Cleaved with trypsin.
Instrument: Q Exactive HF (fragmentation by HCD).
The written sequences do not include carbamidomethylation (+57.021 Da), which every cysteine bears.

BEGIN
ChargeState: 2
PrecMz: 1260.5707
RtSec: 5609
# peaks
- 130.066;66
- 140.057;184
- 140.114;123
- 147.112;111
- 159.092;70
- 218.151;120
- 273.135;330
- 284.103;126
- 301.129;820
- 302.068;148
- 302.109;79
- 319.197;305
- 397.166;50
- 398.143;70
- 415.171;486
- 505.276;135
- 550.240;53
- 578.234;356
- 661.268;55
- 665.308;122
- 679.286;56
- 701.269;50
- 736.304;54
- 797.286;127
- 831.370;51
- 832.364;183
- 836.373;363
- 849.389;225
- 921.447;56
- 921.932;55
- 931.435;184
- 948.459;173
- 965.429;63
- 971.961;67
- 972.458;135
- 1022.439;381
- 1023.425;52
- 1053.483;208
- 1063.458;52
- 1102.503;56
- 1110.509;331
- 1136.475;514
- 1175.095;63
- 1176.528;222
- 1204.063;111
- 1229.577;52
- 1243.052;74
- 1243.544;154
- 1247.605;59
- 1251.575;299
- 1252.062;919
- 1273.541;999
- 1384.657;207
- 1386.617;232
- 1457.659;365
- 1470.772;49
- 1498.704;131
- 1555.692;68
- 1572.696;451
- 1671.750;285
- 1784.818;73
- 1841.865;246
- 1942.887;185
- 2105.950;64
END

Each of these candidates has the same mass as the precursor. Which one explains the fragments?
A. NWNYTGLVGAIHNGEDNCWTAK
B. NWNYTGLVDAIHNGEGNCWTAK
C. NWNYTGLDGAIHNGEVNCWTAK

Option B, NWNYTGLVDAIHNGEGNCWTAK. Matched b and y ions by option: 24 for A, 32 for B and 21 for C.

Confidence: 0.99
Fragment ions:
y1 +K 147.112
y2 +A 218.151
y3 +T 319.197
y4 +W 505.276
y5 +C 665.308
y7 +GN 836.373
y8 +E 965.429
y9 +G 1022.439
y10 +N 1136.475
y11 +H 1273.541
y12 +I 1386.617
y13 +A 1457.659
y14 +D 1572.696
y15 +V 1671.750
y16 +L 1784.818
y17 +G 1841.865
y17²⁺ 921.447
y18 +T 1942.887
y18²⁺ 971.961
y19 +Y 2105.950
y19²⁺ 1053.483
y20²⁺ +N 1110.509
b2 +NW 301.129
b3 +N 415.171
b4 +Y 578.234
b5 +T 679.286
b6 +G 736.304
b7 +L 849.389
b8 +V 948.459
b11 +DAI 1247.605
b12 +H 1384.657
b13 +N 1498.704
b2-NH3 284.103
b3-H2O 397.166
b3-NH3 398.143
b5-H2O 661.268
b7-H2O 831.370
b7-NH3 832.364
b8-NH3 931.435
b11-H2O 1229.577
a2 273.135
a4 550.240
prec-H2O²⁺ 1251.575
prec-NH3²⁺ 1252.062
immonium W 159.092
y18²⁺+i 972.458